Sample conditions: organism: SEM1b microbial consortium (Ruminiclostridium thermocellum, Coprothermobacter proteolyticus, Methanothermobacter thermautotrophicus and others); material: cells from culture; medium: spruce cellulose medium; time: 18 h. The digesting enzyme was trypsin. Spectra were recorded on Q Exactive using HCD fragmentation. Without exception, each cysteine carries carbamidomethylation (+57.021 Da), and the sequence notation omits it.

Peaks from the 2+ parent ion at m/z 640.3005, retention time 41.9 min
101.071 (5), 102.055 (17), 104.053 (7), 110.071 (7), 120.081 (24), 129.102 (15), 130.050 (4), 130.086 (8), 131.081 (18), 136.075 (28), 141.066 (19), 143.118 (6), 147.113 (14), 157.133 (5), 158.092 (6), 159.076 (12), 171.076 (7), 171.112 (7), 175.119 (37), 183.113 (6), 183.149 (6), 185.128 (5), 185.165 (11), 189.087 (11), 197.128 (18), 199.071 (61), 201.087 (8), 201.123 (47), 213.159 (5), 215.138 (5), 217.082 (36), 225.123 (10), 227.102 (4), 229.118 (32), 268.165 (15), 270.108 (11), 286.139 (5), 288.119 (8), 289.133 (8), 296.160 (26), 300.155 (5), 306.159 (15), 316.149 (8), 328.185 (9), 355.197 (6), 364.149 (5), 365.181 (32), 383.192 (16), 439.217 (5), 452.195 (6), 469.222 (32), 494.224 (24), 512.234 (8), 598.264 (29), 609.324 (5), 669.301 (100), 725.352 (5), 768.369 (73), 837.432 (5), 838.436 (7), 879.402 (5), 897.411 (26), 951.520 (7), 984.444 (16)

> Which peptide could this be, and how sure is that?
[Gln->pyro-Glu]-QLASEVAEYMR - 99%

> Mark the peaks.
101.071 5 Imm-Q
102.055 17 Imm-E
104.053 7 Imm-M
110.071 7 ?
120.081 24 ?
129.102 15 ?
130.050 4 ?
130.086 8 ?
131.081 18 AS-CO internal
136.075 28 Imm-Y
141.066 19 AS-H2O internal
143.118 6 VA-CO internal
147.113 14 ?
157.133 5 LA-CO internal
158.092 6 y1-NH3
159.076 12 AS internal
171.076 7 ?
171.112 7 VA internal
175.119 37 y1
183.113 6 ?
183.149 6 ?
185.128 5 LA internal
185.165 11 ?
189.087 11 SE-CO internal
197.128 18 a2
199.071 61 SE-H2O internal
201.087 8 AE internal
201.123 47 EV-CO internal
213.159 5 ?
215.138 5 ?
217.082 36 SE internal
225.123 10 b2
227.102 4 ?
229.118 32 EV internal
268.165 15 a3
270.108 11 ASE-H2O internal
286.139 5 ?
288.119 8 ASE internal
289.133 8 y2-NH3
296.160 26 b3
300.155 5 EVA internal
306.159 15 y2
316.149 8 SEV internal
328.185 9 ?
355.197 6 a4
364.149 5 AEY internal
365.181 32 b4-H2O
383.192 16 b4
439.217 5 ?
452.195 6 y3-NH3
469.222 32 y3
494.224 24 b5-H2O
512.234 8 b5
598.264 29 y4
609.324 5 ?
669.301 100 y5
725.352 5 ?
768.369 73 y6
837.432 5 ?
838.436 7 ?
879.402 5 y7-H2O
897.411 26 y7
951.520 7 ?
984.444 16 y8

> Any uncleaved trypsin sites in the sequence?
No site was missed.

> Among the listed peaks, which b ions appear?
b2, b3, b4 and b5.